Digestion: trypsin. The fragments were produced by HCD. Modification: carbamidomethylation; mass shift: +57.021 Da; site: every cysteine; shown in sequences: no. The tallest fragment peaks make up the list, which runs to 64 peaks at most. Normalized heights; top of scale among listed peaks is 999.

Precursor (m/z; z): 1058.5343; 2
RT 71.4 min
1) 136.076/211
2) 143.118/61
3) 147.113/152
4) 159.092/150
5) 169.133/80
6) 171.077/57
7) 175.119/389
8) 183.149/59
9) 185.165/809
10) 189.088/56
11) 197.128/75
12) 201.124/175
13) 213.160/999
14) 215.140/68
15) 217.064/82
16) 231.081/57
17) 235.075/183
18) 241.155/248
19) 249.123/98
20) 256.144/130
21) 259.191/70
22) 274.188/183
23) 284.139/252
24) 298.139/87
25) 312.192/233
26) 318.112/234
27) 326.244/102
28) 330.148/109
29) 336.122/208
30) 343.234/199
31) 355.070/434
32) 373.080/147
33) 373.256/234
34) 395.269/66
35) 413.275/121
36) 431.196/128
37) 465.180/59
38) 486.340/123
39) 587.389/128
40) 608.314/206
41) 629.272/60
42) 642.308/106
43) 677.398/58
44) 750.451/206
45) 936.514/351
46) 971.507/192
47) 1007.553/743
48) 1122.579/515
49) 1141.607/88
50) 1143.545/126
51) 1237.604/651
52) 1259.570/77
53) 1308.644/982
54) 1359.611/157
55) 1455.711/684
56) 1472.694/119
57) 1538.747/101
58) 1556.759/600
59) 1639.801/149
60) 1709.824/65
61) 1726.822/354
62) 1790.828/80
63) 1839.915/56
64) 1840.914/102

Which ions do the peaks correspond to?
175.119 (y1) | 274.188 (y2) | 373.256 (y3) | 486.340 (y4) | 587.389 (y5) | 750.451 (y6) | 936.514 (y8) | 1007.553 (y9) | 1122.579 (y10) | 1237.604 (y11) | 1308.644 (y12) | 1455.711 (y13) | 1556.759 (y14) | 1790.828 (y16) | 213.160 (b2) | 326.244 (b3) | 413.275 (b4) | 1538.747 (y14-H2O) | 1639.801 (y15-CH4SO) | 1726.822 (y16-CH4SO) | 1839.915 (y17-CH4SO) | 395.269 (b4-H2O) | 185.165 (a2) | 197.128 (internal TI-H2O) | 201.124 (internal IS) | 215.140 (internal TI) | 217.064 (internal SM(ox)-H2O) | 235.075 (internal SM(ox)) | 249.123 (internal TF) | 318.112 (internal SM(ox)T-H2O) | 336.122 (internal SM(ox)T) | 136.076 (immonium Y) | 1840.914 (y17-CH4SO isotope)

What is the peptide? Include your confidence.
LVISM(ox)TFADDAGEYTIVVR (confidence 99%)

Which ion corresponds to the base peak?
m/z 213.160 is identified as b2, representing the first 2 residues (LV), charge 1+.

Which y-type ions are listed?
y1, y2, y3, y4, y5, y6, y8, y9, y10, y11, y12, y13, y14 and y16.

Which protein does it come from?
Titin (TTN, Q8WZ42), residues 1141 to 1159.

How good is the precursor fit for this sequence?
m/z calculated: 1058.5352. Resulting error: -0.8 ppm.